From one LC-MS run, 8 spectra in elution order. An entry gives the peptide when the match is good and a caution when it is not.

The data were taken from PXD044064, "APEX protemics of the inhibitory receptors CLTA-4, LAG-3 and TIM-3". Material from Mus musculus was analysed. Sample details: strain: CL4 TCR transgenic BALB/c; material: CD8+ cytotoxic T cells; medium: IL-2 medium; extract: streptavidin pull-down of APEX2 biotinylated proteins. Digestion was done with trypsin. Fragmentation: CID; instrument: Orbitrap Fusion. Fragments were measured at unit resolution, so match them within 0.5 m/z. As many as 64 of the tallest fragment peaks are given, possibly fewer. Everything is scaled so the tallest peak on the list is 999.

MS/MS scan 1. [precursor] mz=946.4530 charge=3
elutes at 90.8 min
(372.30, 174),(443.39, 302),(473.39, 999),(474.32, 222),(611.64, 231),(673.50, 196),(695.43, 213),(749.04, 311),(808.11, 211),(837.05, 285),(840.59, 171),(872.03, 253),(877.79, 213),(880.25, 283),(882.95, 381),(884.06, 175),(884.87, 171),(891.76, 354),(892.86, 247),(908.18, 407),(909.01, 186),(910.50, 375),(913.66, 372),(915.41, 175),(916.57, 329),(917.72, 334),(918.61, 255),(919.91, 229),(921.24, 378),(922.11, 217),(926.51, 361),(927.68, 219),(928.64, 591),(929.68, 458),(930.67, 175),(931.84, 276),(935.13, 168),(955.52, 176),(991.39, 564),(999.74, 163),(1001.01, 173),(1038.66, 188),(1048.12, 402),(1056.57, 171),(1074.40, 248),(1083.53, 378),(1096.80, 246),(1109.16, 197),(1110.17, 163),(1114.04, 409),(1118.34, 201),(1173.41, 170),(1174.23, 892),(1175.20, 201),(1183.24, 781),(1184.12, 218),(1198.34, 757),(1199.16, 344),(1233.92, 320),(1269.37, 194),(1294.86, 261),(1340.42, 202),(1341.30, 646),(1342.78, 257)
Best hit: [+229.1629]-AAAPAPEEEMDEC[+57.0215]EQALAAEPK[+229.1629] with a sodium ion in place of a proton (+21.982 Da) (unlocalised)
Confidence in the match: probable
Peak assignments:
(372.30, 174) (b2),(443.39, 302) (b3),(473.39, 999) (y2),(474.32, 222) (y2 iso1),(611.64, 231) (?),(673.50, 196) (y4),(695.43, 213) (?),(749.04, 311) (y11^2+),(808.11, 211) (?),(837.05, 285) (?),(840.59, 171) (y6-17),(872.03, 253) (y13^2+),(877.79, 213) (?),(880.25, 283) (?),(882.95, 381) (?),(884.06, 175) (?),(884.87, 171) (?),(891.76, 354) (b14^2+),(892.86, 247) (?),(908.18, 407) (?),(909.01, 186) (?),(910.50, 375) (?),(913.66, 372) (?),(915.41, 175) (?),(916.57, 329) (?),(917.72, 334) (?),(918.61, 255) (?),(919.91, 229) (?),(921.24, 378) (?),(922.11, 217) (?),(926.51, 361) (?),(927.68, 219) (?),(928.64, 591) (y7),(929.68, 458) (?),(930.67, 175) (?),(931.84, 276) (?),(935.13, 168) (?),(955.52, 176) (b15^2+),(991.39, 564) (b16^2+),(999.74, 163) (?),(1001.01, 173) (y15^2+),(1038.66, 188) (y8-18 or b17-18^2+),(1048.12, 402) (?),(1056.57, 171) (y8),(1074.40, 248) (?),(1083.53, 378) (?),(1096.80, 246) (?),(1109.16, 197) (?),(1110.17, 163) (?),(1114.04, 409) (y17^2+),(1118.34, 201) (?),(1173.41, 170) (?),(1174.23, 892) (b20-18^2+),(1175.20, 201) (?),(1183.24, 781) (b20^2+),(1184.12, 218) (?),(1198.34, 757) (y19^2+),(1199.16, 344) (?),(1233.92, 320) (y20^2+),(1269.37, 194) (y21^2+),(1294.86, 261) (?),(1340.42, 202) (?),(1341.30, 646) (?),(1342.78, 257) (?)

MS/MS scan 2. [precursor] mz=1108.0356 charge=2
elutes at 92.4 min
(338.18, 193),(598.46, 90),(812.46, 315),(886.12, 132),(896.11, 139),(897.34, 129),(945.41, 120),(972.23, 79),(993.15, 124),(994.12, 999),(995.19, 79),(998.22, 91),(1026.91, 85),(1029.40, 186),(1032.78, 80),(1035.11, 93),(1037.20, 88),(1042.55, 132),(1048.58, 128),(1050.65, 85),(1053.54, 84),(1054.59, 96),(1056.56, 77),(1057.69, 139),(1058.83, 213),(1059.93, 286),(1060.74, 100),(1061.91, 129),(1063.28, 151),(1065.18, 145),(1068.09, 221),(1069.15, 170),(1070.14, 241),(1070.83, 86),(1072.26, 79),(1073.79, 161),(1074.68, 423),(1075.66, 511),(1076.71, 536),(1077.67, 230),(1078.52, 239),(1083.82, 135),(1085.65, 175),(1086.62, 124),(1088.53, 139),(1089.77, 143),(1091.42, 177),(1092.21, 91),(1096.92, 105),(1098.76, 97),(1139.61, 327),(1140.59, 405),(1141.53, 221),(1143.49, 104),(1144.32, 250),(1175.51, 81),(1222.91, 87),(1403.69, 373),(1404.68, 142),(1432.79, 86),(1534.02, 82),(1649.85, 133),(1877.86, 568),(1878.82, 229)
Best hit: LDSELK[+229.1629]NMQDMVEDYR
Confidence in the match: possible
Peak assignments:
(338.18, 193) (y2),(598.46, 90) (?),(812.46, 315) (y6),(886.12, 132) (y12^2+),(896.11, 139) (?),(897.34, 129) (?),(945.41, 120) (?),(972.23, 79) (?),(993.15, 124) (?),(994.12, 999) (y14^2+),(995.19, 79) (?),(998.22, 91) (?),(1026.91, 85) (?),(1029.40, 186) (?),(1032.78, 80) (?),(1035.11, 93) (?),(1037.20, 88) (?),(1042.55, 132) (?),(1048.58, 128) (?),(1050.65, 85) (?),(1053.54, 84) (?),(1054.59, 96) (?),(1056.56, 77) (?),(1057.69, 139) (?),(1058.83, 213) (?),(1059.93, 286) (?),(1060.74, 100) (?),(1061.91, 129) (?),(1063.28, 151) (?),(1065.18, 145) (?),(1068.09, 221) (?),(1069.15, 170) (?),(1070.14, 241) (?),(1070.83, 86) (?),(1072.26, 79) (?),(1073.79, 161) (?),(1074.68, 423) (?),(1075.66, 511) (?),(1076.71, 536) (?),(1077.67, 230) (?),(1078.52, 239) (?),(1083.82, 135) (?),(1085.65, 175) (?),(1086.62, 124) (?),(1088.53, 139) (?),(1089.77, 143) (?),(1091.42, 177) (?),(1092.21, 91) (?),(1096.92, 105) (?),(1098.76, 97) (?),(1139.61, 327) (?),(1140.59, 405) (?),(1141.53, 221) (?),(1143.49, 104) (b8-17),(1144.32, 250) (?),(1175.51, 81) (?),(1222.91, 87) (?),(1403.69, 373) (b10),(1404.68, 142) (b10 iso1),(1432.79, 86) (?),(1534.02, 82) (?),(1649.85, 133) (?),(1877.86, 568) (b14),(1878.82, 229) (b14 iso1)

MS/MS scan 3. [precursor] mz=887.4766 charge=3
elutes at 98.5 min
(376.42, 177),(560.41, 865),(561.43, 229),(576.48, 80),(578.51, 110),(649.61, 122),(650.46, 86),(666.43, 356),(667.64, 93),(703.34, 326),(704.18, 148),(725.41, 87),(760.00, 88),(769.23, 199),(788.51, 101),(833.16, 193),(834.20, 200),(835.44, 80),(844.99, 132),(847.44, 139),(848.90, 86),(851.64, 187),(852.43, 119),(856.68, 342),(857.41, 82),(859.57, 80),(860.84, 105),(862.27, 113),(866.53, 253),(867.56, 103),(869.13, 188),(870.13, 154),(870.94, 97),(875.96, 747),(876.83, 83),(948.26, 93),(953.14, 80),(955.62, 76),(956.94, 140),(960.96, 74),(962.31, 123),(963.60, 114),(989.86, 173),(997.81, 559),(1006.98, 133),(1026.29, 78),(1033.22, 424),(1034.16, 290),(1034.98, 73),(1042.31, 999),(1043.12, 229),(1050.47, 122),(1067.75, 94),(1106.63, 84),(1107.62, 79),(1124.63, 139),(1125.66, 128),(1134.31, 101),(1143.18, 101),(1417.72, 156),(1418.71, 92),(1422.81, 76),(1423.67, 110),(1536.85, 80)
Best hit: [+229.1629]-APLRVQVQDN[+0.9840]EGC[+57.0215]SVEATVK[+229.1629] at M+1
Confidence in the match: likely
Peak assignments:
(376.42, 177) (y1),(560.41, 865) (?),(561.43, 229) (?),(576.48, 80) (y3),(578.51, 110) (?),(649.61, 122) (?),(650.46, 86) (?),(666.43, 356) (?),(667.64, 93) (?),(703.34, 326) (y11-18^2+),(704.18, 148) (?),(725.41, 87) (?),(760.00, 88) (?),(769.23, 199) (?),(788.51, 101) (?),(833.16, 193) (?),(834.20, 200) (y13^2+),(835.44, 80) (?),(844.99, 132) (?),(847.44, 139) (?),(848.90, 86) (?),(851.64, 187) (?),(852.43, 119) (?),(856.68, 342) (?),(857.41, 82) (?),(859.57, 80) (?),(860.84, 105) (?),(862.27, 113) (?),(866.53, 253) (a6),(867.56, 103) (?),(869.13, 188) (?),(870.13, 154) (?),(870.94, 97) (?),(875.96, 747) (?),(876.83, 83) (?),(948.26, 93) (?),(953.14, 80) (?),(955.62, 76) (?),(956.94, 140) (?),(960.96, 74) (?),(962.31, 123) (?),(963.60, 114) (?),(989.86, 173) (?),(997.81, 559) (?),(1006.98, 133) (b16^2+),(1026.29, 78) (?),(1033.22, 424) (?),(1034.16, 290) (?),(1034.98, 73) (?),(1042.31, 999) (b17^2+),(1043.12, 229) (?),(1050.47, 122) (?),(1067.75, 94) (?),(1106.63, 84) (?),(1107.62, 79) (?),(1124.63, 139) (?),(1125.66, 128) (?),(1134.31, 101) (?),(1143.18, 101) (?),(1417.72, 156) (?),(1418.71, 92) (?),(1422.81, 76) (?),(1423.67, 110) (y11),(1536.85, 80) (?)

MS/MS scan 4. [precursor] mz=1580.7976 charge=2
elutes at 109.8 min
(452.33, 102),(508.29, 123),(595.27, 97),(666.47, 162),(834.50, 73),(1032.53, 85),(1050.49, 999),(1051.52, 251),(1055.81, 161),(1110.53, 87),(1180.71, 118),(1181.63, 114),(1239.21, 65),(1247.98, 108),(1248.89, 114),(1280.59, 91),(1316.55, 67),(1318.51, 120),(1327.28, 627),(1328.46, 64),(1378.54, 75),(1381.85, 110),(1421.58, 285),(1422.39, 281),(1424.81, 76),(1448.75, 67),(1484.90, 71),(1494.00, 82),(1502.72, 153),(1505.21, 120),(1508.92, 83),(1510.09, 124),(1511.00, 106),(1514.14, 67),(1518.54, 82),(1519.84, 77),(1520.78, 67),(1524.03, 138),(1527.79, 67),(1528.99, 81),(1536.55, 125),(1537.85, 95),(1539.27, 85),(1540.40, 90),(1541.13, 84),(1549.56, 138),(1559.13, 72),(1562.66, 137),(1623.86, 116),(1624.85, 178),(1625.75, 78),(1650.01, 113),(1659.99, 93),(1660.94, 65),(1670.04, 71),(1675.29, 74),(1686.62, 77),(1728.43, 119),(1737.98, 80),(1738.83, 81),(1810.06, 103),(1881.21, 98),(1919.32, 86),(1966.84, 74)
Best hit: [+229.1629]-YDSAPATDGSGTALGWTVAWK[+229.1629]N[+0.9840]NYR
Confidence in the match: likely
Also possible: [+229.1629]-YDSAPATDGSGTALGWTVAWK[+229.1629]NN[+0.9840]YR, unlikely
The peaks do not settle the modification site.
Peak assignments for the leading candidate:
(452.33, 102) (y3),(508.29, 123) (b2),(595.27, 97) (b3),(666.47, 162) (b4),(834.50, 73) (b6),(1032.53, 85) (b8-18),(1050.49, 999) (b8),(1051.52, 251) (b8 iso1),(1055.81, 161) (?),(1110.53, 87) (y6),(1180.71, 118) (?),(1181.63, 114) (y7),(1239.21, 65) (y21-18^2+),(1247.98, 108) (?),(1248.89, 114) (?),(1280.59, 91) (y8),(1316.55, 67) (?),(1318.51, 120) (?),(1327.28, 627) (y23^2+),(1328.46, 64) (?),(1378.54, 75) (?),(1381.85, 110) (y9),(1421.58, 285) (?),(1422.39, 281) (?),(1424.81, 76) (?),(1448.75, 67) (?),(1484.90, 71) (?),(1494.00, 82) (?),(1502.72, 153) (?),(1505.21, 120) (?),(1508.92, 83) (?),(1510.09, 124) (?),(1511.00, 106) (?),(1514.14, 67) (?),(1518.54, 82) (?),(1519.84, 77) (?),(1520.78, 67) (?),(1524.03, 138) (?),(1527.79, 67) (?),(1528.99, 81) (?),(1536.55, 125) (?),(1537.85, 95) (?),(1539.27, 85) (?),(1540.40, 90) (?),(1541.13, 84) (?),(1549.56, 138) (?),(1559.13, 72) (?),(1562.66, 137) (?),(1623.86, 116) (?),(1624.85, 178) (y11),(1625.75, 78) (y11 iso1),(1650.01, 113) (?),(1659.99, 93) (?),(1660.94, 65) (?),(1670.04, 71) (?),(1675.29, 74) (?),(1686.62, 77) (?),(1728.43, 119) (?),(1737.98, 80) (y12),(1738.83, 81) (y12 iso1),(1810.06, 103) (?),(1881.21, 98) (?),(1919.32, 86) (?),(1966.84, 74) (?)

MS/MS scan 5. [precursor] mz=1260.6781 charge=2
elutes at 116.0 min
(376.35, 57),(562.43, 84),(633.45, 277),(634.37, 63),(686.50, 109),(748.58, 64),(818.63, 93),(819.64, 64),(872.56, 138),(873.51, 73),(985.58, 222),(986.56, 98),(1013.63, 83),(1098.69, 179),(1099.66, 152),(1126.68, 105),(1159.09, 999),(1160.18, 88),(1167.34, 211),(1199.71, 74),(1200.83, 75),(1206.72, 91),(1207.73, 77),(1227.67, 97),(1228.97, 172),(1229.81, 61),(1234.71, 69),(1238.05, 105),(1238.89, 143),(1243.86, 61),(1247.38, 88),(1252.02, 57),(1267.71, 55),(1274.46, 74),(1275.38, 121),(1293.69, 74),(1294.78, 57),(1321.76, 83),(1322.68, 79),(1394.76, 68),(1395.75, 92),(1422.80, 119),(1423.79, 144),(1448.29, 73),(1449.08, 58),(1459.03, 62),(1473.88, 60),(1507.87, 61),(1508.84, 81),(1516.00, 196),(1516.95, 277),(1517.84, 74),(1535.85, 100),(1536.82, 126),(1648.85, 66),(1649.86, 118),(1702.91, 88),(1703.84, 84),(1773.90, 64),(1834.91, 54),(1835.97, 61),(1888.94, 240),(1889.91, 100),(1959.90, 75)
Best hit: [+229.1629]-INTQWLLT[+27.9949]SGTTEANAWK[+229.1629]
Confidence in the match: unlikely
Also possible: [+229.1629]-INTQWLLTSGTT[+27.9949]EANAWK[+229.1629], unlikely; [+229.1629]-INTQWLLTS[+27.9949]GTTEANAWK[+229.1629], unlikely; [+229.1629]-INTQWLLTSGT[+27.9949]TEANAWK[+229.1629], unlikely
The peaks do not settle the modification site.
Peak assignments for the leading candidate:
(376.35, 57) (y1),(562.43, 84) (y2),(633.45, 277) (y3),(634.37, 63) (y3 iso1),(686.50, 109) (b4),(748.58, 64) (?),(818.63, 93) (y5),(819.64, 64) (y5 iso1),(872.56, 138) (b5),(873.51, 73) (b5 iso1),(985.58, 222) (b6),(986.56, 98) (b6 iso1),(1013.63, 83) (?),(1098.69, 179) (b7),(1099.66, 152) (b7 iso1),(1126.68, 105) (?),(1159.09, 999) (?),(1160.18, 88) (?),(1167.34, 211) (?),(1199.71, 74) (a8),(1200.83, 75) (?),(1206.72, 91) (y9),(1207.73, 77) (y9 iso1),(1227.67, 97) (b8),(1228.97, 172) (?),(1229.81, 61) (?),(1234.71, 69) (?),(1238.05, 105) (?),(1238.89, 143) (?),(1243.86, 61) (?),(1247.38, 88) (?),(1252.02, 57) (?),(1267.71, 55) (?),(1274.46, 74) (?),(1275.38, 121) (?),(1293.69, 74) (y10),(1294.78, 57) (y10 iso1),(1321.76, 83) (?),(1322.68, 79) (?),(1394.76, 68) (?),(1395.75, 92) (?),(1422.80, 119) (y11),(1423.79, 144) (?),(1448.29, 73) (?),(1449.08, 58) (?),(1459.03, 62) (?),(1473.88, 60) (?),(1507.87, 61) (?),(1508.84, 81) (?),(1516.00, 196) (?),(1516.95, 277) (?),(1517.84, 74) (?),(1535.85, 100) (y12),(1536.82, 126) (?),(1648.85, 66) (y13),(1649.86, 118) (?),(1702.91, 88) (b13),(1703.84, 84) (b13 iso1),(1773.90, 64) (b14),(1834.91, 54) (y14),(1835.97, 61) (y14 iso1),(1888.94, 240) (?),(1889.91, 100) (?),(1959.90, 75) (?)

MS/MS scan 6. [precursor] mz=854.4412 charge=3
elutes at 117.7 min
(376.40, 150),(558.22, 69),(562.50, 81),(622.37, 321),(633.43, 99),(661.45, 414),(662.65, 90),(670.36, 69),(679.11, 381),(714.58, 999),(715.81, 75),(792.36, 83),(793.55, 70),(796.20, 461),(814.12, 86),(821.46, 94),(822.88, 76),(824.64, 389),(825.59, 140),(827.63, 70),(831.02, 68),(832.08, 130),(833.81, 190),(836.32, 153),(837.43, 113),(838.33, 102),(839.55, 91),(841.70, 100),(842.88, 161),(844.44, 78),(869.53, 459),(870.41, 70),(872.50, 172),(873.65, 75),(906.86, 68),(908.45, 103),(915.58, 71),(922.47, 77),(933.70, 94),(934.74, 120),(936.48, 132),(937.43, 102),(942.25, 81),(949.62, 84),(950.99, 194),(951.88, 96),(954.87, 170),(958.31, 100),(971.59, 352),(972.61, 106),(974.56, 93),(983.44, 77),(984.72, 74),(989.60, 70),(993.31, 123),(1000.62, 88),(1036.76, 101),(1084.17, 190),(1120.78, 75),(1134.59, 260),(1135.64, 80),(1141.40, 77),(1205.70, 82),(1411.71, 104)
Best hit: [+229.1629]-EPM[+15.9949]IGVNQELAYFYPELFR
Confidence in the match: unlikely
Peak assignments:
(376.40, 150) (?),(558.22, 69) (?),(562.50, 81) (?),(622.37, 321) (b9^2+),(633.43, 99) (?),(661.45, 414) (y5),(662.65, 90) (y5 iso1),(670.36, 69) (?),(679.11, 381) (b10^2+),(714.58, 999) (b11^2+),(715.81, 75) (?),(792.36, 83) (?),(793.55, 70) (?),(796.20, 461) (b12^2+),(814.12, 86) (?),(821.46, 94) (?),(822.88, 76) (?),(824.64, 389) (y6),(825.59, 140) (y6 iso1),(827.63, 70) (?),(831.02, 68) (?),(832.08, 130) (?),(833.81, 190) (?),(836.32, 153) (?),(837.43, 113) (?),(838.33, 102) (?),(839.55, 91) (?),(841.70, 100) (?),(842.88, 161) (?),(844.44, 78) (?),(869.53, 459) (b13^2+),(870.41, 70) (?),(872.50, 172) (b6),(873.65, 75) (b6 iso1),(906.86, 68) (?),(908.45, 103) (?),(915.58, 71) (?),(922.47, 77) (?),(933.70, 94) (?),(934.74, 120) (?),(936.48, 132) (?),(937.43, 102) (?),(942.25, 81) (b14-18^2+),(949.62, 84) (?),(950.99, 194) (b14^2+),(951.88, 96) (?),(954.87, 170) (?),(958.31, 100) (?),(971.59, 352) (y7),(972.61, 106) (y7 iso1),(974.56, 93) (?),(983.44, 77) (?),(984.72, 74) (?),(989.60, 70) (?),(993.31, 123) (?),(1000.62, 88) (?),(1036.76, 101) (?),(1084.17, 190) (?),(1120.78, 75) (b17^2+),(1134.59, 260) (y8),(1135.64, 80) (y8 iso1),(1141.40, 77) (?),(1205.70, 82) (y9),(1411.71, 104) (?)

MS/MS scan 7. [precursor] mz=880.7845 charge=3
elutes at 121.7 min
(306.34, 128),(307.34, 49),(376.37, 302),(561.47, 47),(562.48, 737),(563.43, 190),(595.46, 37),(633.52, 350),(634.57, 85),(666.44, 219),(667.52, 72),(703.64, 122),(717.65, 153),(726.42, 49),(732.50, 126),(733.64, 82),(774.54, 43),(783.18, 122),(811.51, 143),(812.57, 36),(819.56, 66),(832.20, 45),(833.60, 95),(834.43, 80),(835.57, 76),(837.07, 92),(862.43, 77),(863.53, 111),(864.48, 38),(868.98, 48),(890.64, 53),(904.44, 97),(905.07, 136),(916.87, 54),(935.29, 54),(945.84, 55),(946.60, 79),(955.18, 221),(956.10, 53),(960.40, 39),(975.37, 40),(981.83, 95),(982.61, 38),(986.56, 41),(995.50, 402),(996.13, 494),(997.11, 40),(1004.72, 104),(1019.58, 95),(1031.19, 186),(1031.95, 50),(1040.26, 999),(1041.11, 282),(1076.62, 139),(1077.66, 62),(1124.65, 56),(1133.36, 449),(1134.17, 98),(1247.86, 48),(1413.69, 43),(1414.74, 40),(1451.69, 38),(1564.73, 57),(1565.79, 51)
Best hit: [+229.1629]-YDSAPATDGS[+27.9949]GTALGWTVAWK[+229.1629]
Confidence in the match: unlikely
Also possible: [+229.1629]-YDSAPATDGSGT[+27.9949]ALGWTVAWK[+229.1629], unlikely; [+229.1629]-YDSAPAT[+27.9949]DGSGTALGWTVAWK[+229.1629], unlikely; [+229.1629]-YDS[+27.9949]APATDGSGTALGWTVAWK[+229.1629], unlikely
The peaks do not settle the modification site.
Peak assignments for the leading candidate:
(306.34, 128) (?),(307.34, 49) (?),(376.37, 302) (y1),(561.47, 47) (?),(562.48, 737) (y2),(563.43, 190) (y2 iso1),(595.46, 37) (?),(633.52, 350) (y3),(634.57, 85) (y3 iso1),(666.44, 219) (b4),(667.52, 72) (b4 iso1),(703.64, 122) (?),(717.65, 153) (b13-18^2+),(726.42, 49) (b13^2+),(732.50, 126) (y4),(733.64, 82) (?),(774.54, 43) (?),(783.18, 122) (b14^2+),(811.51, 143) (b15^2+),(812.57, 36) (?),(819.56, 66) (?),(832.20, 45) (?),(833.60, 95) (y5),(834.43, 80) (?),(835.57, 76) (?),(837.07, 92) (?),(862.43, 77) (?),(863.53, 111) (?),(864.48, 38) (?),(868.98, 48) (?),(890.64, 53) (?),(904.44, 97) (b16^2+ or y15^2+),(905.07, 136) (?),(916.87, 54) (?),(935.29, 54) (?),(945.84, 55) (?),(946.60, 79) (?),(955.18, 221) (b17^2+),(956.10, 53) (?),(960.40, 39) (?),(975.37, 40) (?),(981.83, 95) (?),(982.61, 38) (?),(986.56, 41) (?),(995.50, 402) (b18-18^2+),(996.13, 494) (?),(997.11, 40) (?),(1004.72, 104) (b18^2+),(1019.58, 95) (y6),(1031.19, 186) (b19-18^2+),(1031.95, 50) (?),(1040.26, 999) (b19^2+),(1041.11, 282) (?),(1076.62, 139) (y7),(1077.66, 62) (y7 iso1),(1124.65, 56) (?),(1133.36, 449) (b20^2+),(1134.17, 98) (?),(1247.86, 48) (?),(1413.69, 43) (?),(1414.74, 40) (?),(1451.69, 38) (b13),(1564.73, 57) (b14),(1565.79, 51) (b14 iso1)

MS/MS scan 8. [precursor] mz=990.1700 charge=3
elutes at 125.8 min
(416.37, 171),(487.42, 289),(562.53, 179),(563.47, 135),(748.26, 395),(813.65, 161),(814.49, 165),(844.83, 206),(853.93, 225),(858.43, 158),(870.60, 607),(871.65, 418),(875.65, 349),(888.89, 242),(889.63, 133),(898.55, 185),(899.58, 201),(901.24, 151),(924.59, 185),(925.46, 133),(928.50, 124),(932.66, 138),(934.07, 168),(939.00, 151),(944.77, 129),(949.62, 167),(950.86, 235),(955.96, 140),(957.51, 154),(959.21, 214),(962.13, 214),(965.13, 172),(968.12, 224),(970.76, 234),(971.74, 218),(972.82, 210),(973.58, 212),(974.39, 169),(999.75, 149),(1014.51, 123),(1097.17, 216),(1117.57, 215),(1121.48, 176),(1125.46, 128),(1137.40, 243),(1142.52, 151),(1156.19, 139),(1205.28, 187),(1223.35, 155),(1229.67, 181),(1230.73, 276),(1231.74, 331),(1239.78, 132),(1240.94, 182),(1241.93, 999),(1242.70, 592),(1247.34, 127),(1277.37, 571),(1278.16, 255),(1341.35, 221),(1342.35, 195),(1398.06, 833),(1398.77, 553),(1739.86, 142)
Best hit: [+229.1629]-YC[+57.0215]MQLAQ[+0.9840]IQEMIGSVEEQLAQLR
Confidence in the match: possible
Also possible: [+229.1629]-YC[+57.0215]MQ[+0.9840]LAQIQEMIGSVEEQLAQLR, unlikely; [+229.1629]-YC[+57.0215]MQLAQIQ[+0.9840]EMIGSVEEQLAQLR, unlikely
The peaks do not settle the modification site.
Peak assignments for the leading candidate:
(416.37, 171) (y3),(487.42, 289) (y4),(562.53, 179) (?),(563.47, 135) (?),(748.26, 395) (b10^2+),(813.65, 161) (?),(814.49, 165) (?),(844.83, 206) (?),(853.93, 225) (?),(858.43, 158) (?),(870.60, 607) (b12^2+),(871.65, 418) (?),(875.65, 349) (?),(888.89, 242) (?),(889.63, 133) (?),(898.55, 185) (?),(899.58, 201) (?),(901.24, 151) (?),(924.59, 185) (?),(925.46, 133) (?),(928.50, 124) (?),(932.66, 138) (?),(934.07, 168) (?),(939.00, 151) (?),(944.77, 129) (?),(949.62, 167) (?),(950.86, 235) (?),(955.96, 140) (?),(957.51, 154) (?),(959.21, 214) (?),(962.13, 214) (?),(965.13, 172) (?),(968.12, 224) (?),(970.76, 234) (?),(971.74, 218) (?),(972.82, 210) (?),(973.58, 212) (?),(974.39, 169) (?),(999.75, 149) (?),(1014.51, 123) (?),(1097.17, 216) (?),(1117.57, 215) (?),(1121.48, 176) (b17^2+),(1125.46, 128) (b7),(1137.40, 243) (?),(1142.52, 151) (?),(1156.19, 139) (?),(1205.28, 187) (?),(1223.35, 155) (?),(1229.67, 181) (y11),(1230.73, 276) (?),(1231.74, 331) (?),(1239.78, 132) (?),(1240.94, 182) (?),(1241.93, 999) (b19^2+),(1242.70, 592) (?),(1247.34, 127) (?),(1277.37, 571) (b20^2+),(1278.16, 255) (?),(1341.35, 221) (b21^2+),(1342.35, 195) (?),(1398.06, 833) (b22^2+),(1398.77, 553) (?),(1739.86, 142) (b12)